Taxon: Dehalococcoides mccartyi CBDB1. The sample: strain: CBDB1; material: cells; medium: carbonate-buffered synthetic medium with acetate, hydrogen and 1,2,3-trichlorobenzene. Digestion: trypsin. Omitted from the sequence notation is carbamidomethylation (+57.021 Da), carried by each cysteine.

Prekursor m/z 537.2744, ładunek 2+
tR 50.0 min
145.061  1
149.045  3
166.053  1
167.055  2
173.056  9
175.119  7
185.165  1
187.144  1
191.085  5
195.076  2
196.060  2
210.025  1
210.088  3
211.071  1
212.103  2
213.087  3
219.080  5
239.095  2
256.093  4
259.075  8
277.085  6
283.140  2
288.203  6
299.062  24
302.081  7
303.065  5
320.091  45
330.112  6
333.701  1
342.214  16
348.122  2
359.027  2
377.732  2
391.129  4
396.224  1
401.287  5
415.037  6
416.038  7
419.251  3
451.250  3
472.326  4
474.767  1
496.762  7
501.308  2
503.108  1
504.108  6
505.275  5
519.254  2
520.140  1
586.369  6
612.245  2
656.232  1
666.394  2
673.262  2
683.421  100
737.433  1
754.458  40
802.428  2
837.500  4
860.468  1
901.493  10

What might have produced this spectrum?
[+43.0058]-EM[+15.9949]APNAIIR, probability 90%

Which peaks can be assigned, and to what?
* 175.119 = y1+ +R
* 288.203 = y2+ +I
* 401.287 = y3+ +I
* 472.326 = y4+ +A
* 586.369 = y5+ +N
* 683.421 = y6+ +P
* 342.214 = y6++
* 754.458 = y7+ +A
* 377.732 = y7++
* 901.493 = y8+ +M[+15.9949]
* 451.250 = y8++
* 173.056 = b1+ +[+43.0058]-E
* 320.091 = b2+ +M[+15.9949]
* 391.129 = b3+ +A
* 673.262 = b6+ +PNA
* 666.394 = y6-NH3+
* 333.701 = y6-NH3++
* 737.433 = y7-NH3+
* 837.500 = y8-CH4SO+
* 419.251 = y8-CH4SO++
* 256.093 = b2-CH4SO+
* 302.081 = b2-H2O+
* 656.232 = b6-NH3+
* 145.061 = a1+
* 505.275 = precursor-CH4SO++
* 191.085 = internal M[+15.9949]A-CO
* 212.103 = internal PN
* 219.080 = internal M[+15.9949]A
* 283.140 = internal APN
* 396.224 = internal PNAI

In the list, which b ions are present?
b1, b2, b3 and b6.